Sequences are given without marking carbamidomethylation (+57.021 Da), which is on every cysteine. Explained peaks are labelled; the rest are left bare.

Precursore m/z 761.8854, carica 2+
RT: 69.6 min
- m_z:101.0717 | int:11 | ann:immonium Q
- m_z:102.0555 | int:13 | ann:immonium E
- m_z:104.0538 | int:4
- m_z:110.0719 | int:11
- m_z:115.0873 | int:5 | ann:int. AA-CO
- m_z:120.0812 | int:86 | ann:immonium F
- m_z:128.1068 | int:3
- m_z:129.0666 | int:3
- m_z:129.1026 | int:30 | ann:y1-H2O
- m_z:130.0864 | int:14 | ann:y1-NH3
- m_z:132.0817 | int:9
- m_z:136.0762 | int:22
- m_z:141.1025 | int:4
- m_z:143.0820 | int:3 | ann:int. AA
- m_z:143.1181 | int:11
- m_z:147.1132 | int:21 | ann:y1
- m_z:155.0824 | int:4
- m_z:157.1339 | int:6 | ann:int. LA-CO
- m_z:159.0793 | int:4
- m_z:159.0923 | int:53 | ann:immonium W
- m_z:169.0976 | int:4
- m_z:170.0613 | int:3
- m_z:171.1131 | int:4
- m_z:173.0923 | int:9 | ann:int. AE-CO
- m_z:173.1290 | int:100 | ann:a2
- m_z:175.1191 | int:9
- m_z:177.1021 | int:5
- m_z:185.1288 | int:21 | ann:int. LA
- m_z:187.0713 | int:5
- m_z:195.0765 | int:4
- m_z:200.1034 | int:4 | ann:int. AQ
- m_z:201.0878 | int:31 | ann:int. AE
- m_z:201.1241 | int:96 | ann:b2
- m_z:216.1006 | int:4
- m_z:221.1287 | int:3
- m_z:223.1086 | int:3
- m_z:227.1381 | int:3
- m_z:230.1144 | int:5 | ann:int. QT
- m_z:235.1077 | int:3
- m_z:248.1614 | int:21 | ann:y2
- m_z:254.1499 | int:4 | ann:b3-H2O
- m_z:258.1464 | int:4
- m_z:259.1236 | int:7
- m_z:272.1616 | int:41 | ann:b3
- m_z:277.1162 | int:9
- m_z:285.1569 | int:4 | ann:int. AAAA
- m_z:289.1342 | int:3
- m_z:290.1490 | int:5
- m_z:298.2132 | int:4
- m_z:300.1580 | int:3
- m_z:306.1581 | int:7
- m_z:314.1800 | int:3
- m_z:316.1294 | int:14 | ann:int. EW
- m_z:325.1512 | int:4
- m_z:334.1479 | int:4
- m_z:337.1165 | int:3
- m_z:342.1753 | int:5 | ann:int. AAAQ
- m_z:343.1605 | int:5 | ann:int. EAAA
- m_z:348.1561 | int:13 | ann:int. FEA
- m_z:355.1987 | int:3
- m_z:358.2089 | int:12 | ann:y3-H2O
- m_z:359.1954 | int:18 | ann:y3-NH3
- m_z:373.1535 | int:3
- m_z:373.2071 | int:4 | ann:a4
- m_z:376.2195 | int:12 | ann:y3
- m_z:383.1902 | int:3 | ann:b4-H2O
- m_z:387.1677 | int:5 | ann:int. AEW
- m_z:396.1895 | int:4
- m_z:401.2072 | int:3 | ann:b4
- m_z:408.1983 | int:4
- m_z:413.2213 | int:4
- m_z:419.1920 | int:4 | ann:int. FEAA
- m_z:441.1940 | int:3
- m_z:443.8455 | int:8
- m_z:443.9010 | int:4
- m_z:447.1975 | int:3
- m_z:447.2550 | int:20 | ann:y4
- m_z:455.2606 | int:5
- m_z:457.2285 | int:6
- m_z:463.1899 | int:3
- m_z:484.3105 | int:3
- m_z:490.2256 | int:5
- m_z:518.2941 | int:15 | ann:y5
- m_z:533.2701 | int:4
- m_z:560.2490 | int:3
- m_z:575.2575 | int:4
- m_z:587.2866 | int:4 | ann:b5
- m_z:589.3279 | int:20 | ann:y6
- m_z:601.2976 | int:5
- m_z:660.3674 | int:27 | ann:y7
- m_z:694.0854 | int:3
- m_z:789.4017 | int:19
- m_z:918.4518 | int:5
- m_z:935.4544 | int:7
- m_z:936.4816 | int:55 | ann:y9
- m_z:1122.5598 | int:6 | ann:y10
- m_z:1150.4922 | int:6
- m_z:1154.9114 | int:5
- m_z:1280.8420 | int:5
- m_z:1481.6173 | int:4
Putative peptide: SLAEWFEAAAAQTK
Estimated probability: 99%
Chemical formula: C69H103N17O22; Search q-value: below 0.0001; From protein: Aspartyl/glutamyl-tRNA(Asn/Gln) amidotransferase subunit B (gatB, A0AA87TEE4); Measured neutral mass: 1521.756 Da

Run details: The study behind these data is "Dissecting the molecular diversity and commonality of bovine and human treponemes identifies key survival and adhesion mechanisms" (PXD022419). Recorded for this sample: material: cell pellet. The peptides result from digestion with trypsin. Mass spectrometer used: Q Exactive.